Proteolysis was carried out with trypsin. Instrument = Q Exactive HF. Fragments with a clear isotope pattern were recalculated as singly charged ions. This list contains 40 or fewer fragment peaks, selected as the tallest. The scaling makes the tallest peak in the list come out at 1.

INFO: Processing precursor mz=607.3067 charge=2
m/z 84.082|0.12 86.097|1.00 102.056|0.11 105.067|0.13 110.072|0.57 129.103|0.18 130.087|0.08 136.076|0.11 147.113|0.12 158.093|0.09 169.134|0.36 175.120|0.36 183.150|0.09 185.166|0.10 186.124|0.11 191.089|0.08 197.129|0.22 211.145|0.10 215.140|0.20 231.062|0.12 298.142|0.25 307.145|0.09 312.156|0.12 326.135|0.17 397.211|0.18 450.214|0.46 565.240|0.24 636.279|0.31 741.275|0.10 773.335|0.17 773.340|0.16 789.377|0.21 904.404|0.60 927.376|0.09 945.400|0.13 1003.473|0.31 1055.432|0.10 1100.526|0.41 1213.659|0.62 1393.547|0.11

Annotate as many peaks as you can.
y1 175.120, y7 789.377, y8 904.404, y9 1003.473, y10 1100.526, b2 211.145, y1-NH3 158.093, a2 183.150, PVD internal 312.156, immonium L/I 86.097, immonium E 102.056

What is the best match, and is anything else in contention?
IPVDGEDEIAR
Match probability: 0.99

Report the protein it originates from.
histidine kinase (mprB2, A0ABY3Z0E5), residues 241 to 251.

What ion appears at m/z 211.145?
The signal at m/z 211.145 is annotated b2: the first 2 residues (IP), charge 1+.